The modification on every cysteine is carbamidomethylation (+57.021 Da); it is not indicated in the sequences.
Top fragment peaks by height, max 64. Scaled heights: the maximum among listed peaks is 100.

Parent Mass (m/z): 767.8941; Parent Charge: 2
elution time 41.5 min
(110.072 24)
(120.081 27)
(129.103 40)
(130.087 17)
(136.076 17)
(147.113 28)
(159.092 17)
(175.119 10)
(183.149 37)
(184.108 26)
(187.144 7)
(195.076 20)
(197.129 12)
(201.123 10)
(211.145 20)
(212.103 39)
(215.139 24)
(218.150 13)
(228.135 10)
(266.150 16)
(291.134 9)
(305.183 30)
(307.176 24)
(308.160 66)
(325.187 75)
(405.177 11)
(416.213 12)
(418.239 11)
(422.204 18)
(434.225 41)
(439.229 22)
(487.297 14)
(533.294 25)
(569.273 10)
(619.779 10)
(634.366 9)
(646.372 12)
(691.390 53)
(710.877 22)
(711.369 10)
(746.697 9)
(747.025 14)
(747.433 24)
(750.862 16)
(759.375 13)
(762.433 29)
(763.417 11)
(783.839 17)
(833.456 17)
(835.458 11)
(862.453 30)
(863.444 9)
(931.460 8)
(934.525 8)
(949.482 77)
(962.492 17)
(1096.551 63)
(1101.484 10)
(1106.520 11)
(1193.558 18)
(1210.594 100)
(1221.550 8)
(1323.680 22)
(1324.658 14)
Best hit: NPLNFSDTLVESAK - 0.99
Formula: C67H107N17O24 | Monoisotopic mass: 1533.7675 Da | Mass error: +4.0 ppm | Intensity explained: 71% | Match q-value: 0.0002 | Protein's organism: Anaerostipes caccae | Residues whose order the peaks leave open: none
Fragment matches:
immonium F	120.081
y1-H2O	129.103
y1-NH3	130.087
y1	147.113
internal PL-CO	183.149
a2	184.108
internal TL-CO	187.144
b2-NH3	195.076
internal TL-H2O	197.129
y2-NH3	201.123
internal PL	211.145
b2	212.103
internal TL	215.139
y2	218.150
internal LN	228.135
y3	305.183
b3-H2O	307.176
b3-NH3	308.160
b3	325.187
y4-H2O	416.213
b4-NH3	422.204
y4	434.225
b4	439.229
y5	533.294
b5-NH3	569.273
y6	646.372
y13²⁺	710.877
y7	747.433
p-NH3²⁺	759.375
y8	862.453
y9	949.482
y10	1096.551
y11-NH3	1193.558
y11	1210.594
y12	1323.680

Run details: Species listed for the study: Anaerostipes caccae and Pseudoramibacter alactolyticus. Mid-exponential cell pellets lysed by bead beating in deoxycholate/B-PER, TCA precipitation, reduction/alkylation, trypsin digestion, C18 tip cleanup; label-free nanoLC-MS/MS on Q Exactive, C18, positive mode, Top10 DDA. Conditions of this sample: material: cells; time: mid-exponential phase. Digestion was done with trypsin. For these measurements the instrument was Q Exactive and fragmentation was done by HCD.